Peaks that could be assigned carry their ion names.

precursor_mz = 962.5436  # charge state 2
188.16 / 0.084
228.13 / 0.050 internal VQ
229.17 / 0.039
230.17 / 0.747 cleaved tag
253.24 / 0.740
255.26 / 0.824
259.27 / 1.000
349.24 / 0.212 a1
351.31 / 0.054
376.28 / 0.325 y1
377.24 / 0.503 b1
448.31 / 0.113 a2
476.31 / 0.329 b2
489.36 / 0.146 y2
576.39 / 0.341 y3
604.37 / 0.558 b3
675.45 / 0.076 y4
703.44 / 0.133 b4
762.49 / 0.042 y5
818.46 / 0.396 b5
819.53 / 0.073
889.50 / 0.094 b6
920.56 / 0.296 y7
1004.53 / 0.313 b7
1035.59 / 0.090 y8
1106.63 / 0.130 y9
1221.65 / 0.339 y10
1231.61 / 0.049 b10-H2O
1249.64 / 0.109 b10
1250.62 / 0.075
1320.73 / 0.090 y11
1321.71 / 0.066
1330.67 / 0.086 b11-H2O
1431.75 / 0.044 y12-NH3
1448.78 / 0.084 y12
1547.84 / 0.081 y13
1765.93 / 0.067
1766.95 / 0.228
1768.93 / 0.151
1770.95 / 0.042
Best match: (+229.16)-FVQVDADTGSVSLK(+229.16)
Confidence: 99%
Modifications: a TMT 6/10/11-plex tag on the N-terminus and a TMT 6/10/11-plex tag on K14
Chemical formula: C80[13C]8H144N18[15N]2O27
Calculated mass: 1923.0719 Da
Precursor error: +0.4 ppm
Share of listed intensity explained: 63%
Backbone bonds with an ion: 12 of 13
Precursor neutral mass: 1923.073 Da

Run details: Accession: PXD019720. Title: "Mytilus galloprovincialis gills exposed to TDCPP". organism=Mytilus galloprovincialis. Recorded for this sample: run type: fraction series; material: gills; mixed conditions: control, solvent control (acetone) and TDCPP 10 µg/L at 7 and 28 days; extract: high pH reversed-phase peptide fraction; fraction: fraction 5. Proteolysis: trypsin. These spectra were measured on LTQ Orbitrap Elite.